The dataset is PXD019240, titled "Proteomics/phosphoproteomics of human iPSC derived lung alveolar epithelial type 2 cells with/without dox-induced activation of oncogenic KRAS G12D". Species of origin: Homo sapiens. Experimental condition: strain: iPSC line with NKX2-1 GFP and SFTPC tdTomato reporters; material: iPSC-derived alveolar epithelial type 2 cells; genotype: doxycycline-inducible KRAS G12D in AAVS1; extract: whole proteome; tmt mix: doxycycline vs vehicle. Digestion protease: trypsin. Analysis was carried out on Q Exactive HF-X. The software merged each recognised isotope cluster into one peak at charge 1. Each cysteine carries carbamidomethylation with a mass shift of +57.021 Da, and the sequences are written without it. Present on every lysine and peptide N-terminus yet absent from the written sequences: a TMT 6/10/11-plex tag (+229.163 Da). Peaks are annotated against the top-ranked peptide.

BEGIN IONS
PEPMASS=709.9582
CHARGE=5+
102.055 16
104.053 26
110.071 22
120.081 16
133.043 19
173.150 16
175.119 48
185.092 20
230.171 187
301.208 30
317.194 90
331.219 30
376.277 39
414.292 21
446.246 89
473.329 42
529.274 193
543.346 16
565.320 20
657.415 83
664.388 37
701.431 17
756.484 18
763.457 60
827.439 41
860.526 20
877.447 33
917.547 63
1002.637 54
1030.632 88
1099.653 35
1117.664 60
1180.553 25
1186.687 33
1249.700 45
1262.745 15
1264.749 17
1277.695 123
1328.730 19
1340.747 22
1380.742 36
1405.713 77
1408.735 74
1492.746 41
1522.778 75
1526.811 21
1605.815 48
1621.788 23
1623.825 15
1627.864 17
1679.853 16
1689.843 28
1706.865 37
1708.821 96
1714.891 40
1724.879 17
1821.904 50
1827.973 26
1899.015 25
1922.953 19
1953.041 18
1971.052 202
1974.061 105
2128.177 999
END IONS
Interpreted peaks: immonium E at 102.055, immonium M at 104.053, immonium F at 120.081, immonium C(cam) at 133.043, y(1) at 175.119, whole tag at 230.171, y(3) at 317.194, b(1) at 331.219, b(2) at 446.246, y(5) at 529.274, b(4) at 860.526, int. PFKCD at 877.447, b(5) at 917.547, a(6) at 1002.637, b(6) at 1030.632, b(7)-H2O at 1099.653, b(7) at 1117.664, a(8) at 1249.700, b(8) at 1277.695, a(9) at 1380.742, y(10) at 1405.713, b(9) at 1408.735, y(11) at 1492.746, b(10) at 1522.778, b(11)-H2O at 1605.815, y(12) at 1621.788, b(11) at 1623.825, b(12)-H2O at 1706.865, y(13) at 1708.821, b(12) at 1724.879, y(14) at 1821.904, y(15) at 1922.953
What it could be:
* TN[Deamidated]GKGISCMNTTLSESPFKCDPDAAR: 99%
Modifications: deamidation on N2 | Mass error: -0.6 ppm | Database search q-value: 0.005 | Protein match: Inorganic pyrophosphatase (PPA1, Q15181) | Organism: Homo sapiens | Measured neutral mass: 3544.755 Da | Order taken from the database: G3-K4, P17-D21, P22-D23